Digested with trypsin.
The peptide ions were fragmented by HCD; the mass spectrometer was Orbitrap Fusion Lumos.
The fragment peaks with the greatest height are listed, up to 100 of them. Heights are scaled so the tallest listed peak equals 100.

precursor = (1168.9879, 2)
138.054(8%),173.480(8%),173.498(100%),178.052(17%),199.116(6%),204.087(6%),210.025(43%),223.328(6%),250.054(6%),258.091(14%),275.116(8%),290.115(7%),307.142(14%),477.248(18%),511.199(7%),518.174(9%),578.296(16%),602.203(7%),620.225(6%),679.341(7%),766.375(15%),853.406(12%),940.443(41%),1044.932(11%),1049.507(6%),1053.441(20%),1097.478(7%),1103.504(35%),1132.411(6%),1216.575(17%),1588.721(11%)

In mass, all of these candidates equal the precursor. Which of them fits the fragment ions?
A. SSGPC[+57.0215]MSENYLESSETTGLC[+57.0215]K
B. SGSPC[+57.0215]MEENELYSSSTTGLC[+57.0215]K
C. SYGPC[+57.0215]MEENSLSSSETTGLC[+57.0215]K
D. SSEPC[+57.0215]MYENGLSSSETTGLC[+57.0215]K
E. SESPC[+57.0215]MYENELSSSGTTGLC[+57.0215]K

B, peptide SGSPC[+57.0215]MEENELYSSSTTGLC[+57.0215]K. Number of matched b and y ions: 6 for A, 12 for B, 4 for C, 4 for D and 4 for E.

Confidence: high
Annotation: PC[+57.0215] internal = 258.091; y2-NH3 = 290.115; y2 = 307.142; y4 = 477.248; PC[+57.0215]ME internal = 518.174; y5 = 578.296; b6-H2O = 602.203; b6 = 620.225; y6 = 679.341; y7 = 766.375; y8 = 853.406; y9 = 940.443; y18-NH3^2 = 1044.932; y18^2 = 1053.441; y10 = 1103.504; y11 = 1216.575; y14 = 1588.721